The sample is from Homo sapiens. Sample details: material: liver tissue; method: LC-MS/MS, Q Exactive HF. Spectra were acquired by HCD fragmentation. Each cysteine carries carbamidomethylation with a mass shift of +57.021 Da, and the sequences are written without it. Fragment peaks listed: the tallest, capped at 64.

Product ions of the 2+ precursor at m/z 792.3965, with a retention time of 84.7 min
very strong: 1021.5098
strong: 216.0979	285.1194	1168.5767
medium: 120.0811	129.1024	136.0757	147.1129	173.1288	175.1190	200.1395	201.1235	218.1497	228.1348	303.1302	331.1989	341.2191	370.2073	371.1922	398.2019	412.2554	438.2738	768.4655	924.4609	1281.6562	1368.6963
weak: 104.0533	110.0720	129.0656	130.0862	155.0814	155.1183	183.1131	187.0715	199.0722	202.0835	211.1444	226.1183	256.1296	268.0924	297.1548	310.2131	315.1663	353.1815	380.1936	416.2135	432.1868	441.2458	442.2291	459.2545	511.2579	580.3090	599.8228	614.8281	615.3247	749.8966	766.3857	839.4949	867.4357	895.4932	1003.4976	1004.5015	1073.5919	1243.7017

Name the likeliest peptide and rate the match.
TNSLFPGTWYLER
Posterior probability: 99%
Other possibilities: none close

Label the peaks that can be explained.
1021.5098,y8
285.1194,b3-H2O
1168.5767,y9
216.0979,b2
303.1302,b3
120.0811,F immonium
175.1190,y1
398.2019,b4-H2O
1368.6963,y11
136.0757,Y immonium
924.4609,y7
201.1235,internal SL
1281.6562,y10
173.1288,internal SL-CO
511.2579,y8^2
297.1548,internal NSL-H2O
1003.4976,y8-H2O
315.1663,internal NSL
256.1296,internal PGT
766.3857,y5
416.2135,b4
580.3090,y4
183.1131,internal SL-H2O
202.0835,internal NS
155.0814,internal PG
867.4357,y6
199.0722,b2-NH3

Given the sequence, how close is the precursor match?
The theoretical value, m/z 792.3963, yields a relative error of +0.3 ppm.